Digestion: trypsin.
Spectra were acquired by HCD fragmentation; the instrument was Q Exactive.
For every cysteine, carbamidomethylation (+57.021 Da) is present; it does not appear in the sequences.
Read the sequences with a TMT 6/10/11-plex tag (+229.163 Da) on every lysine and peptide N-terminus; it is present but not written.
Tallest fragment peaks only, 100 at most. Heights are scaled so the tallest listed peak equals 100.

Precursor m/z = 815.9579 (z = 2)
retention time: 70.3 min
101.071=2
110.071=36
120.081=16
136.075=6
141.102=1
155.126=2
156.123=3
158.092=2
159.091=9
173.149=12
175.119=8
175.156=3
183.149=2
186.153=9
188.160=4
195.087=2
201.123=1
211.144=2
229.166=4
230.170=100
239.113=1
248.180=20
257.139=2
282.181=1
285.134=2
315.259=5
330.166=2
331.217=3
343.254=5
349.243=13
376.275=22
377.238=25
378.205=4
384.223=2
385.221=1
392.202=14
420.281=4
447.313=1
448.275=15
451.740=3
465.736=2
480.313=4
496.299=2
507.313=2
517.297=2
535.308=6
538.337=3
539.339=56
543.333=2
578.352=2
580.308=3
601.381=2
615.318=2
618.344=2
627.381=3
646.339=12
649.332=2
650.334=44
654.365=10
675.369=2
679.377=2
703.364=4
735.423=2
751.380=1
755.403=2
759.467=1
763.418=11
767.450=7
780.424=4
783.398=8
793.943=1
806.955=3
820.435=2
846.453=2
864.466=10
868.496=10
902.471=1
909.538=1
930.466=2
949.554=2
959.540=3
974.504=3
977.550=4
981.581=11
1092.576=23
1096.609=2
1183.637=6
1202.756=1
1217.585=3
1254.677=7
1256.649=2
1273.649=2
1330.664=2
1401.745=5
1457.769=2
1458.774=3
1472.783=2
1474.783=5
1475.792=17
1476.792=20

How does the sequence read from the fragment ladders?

Precursor m/z 815.9579 at 2+ works out to 1629.901 Da neutral mass.

y ladder from the C-terminus, baseline water + proton = 19.018:
y1 376.275: +357.257 = K(+229.16)
y2 539.339: +163.064 = Y
y3 654.365: +115.026 = D
y4 767.450: +113.085 = L/I
y5 868.496: +101.046 = T
y6 981.581: +113.085 = L/I
y7 1096.609: +115.028 = D
y8 1183.637: +87.028 = S
y9 1254.677: +71.040 = A
Subtract the last y ion from the whole peptide (MH+): 376.23 = F with the terminal +229.16

Take a proton (1.007) as the start and read the b series from the N-terminus:
b1 377.238: +376.231 = F with the terminal +229.16
b2 448.275: +71.037 = A
b3 535.308: +87.033 = S
b4 650.334: +115.026 = D
b5 763.418: +113.084 = L/I
b6 864.466: +101.048 = T
b7 977.550: +113.084 = L/I
b8 1092.576: +115.026 = D
Interval from the last b ion to the full peptide (MH+ less H2O): 520.32 = a mass that would fit K(+229.16) + Y

It matches FASDITLDYK, which is 1629.902 Da by calculation. The masses do not tell L from I, so that choice is not read from the ladders.

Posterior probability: 99%
Identified fragments:
- 376.275: y1
- 539.339: y2
- 654.365: y3
- 767.450: y4
- 868.496: y5
- 981.581: y6
- 1096.609: y7
- 1183.637: y8
- 1254.677: y9
- 377.238: b1
- 448.275: b2
- 535.308: b3
- 650.334: b4
- 763.418: b5
- 864.466: b6
- 977.550: b7
- 1092.576: b8
- 517.297: b3-H2O
- 846.453: b6-H2O
- 959.540: b7-H2O
- 349.243: a1
- 420.281: a2
- 507.313: a3
- 735.423: a5
- 949.554: a7
- 806.955: p-H2O++
- 330.166: int. DIT
- 120.081: F immonium
- 136.075: Y immonium
- 230.170: whole tag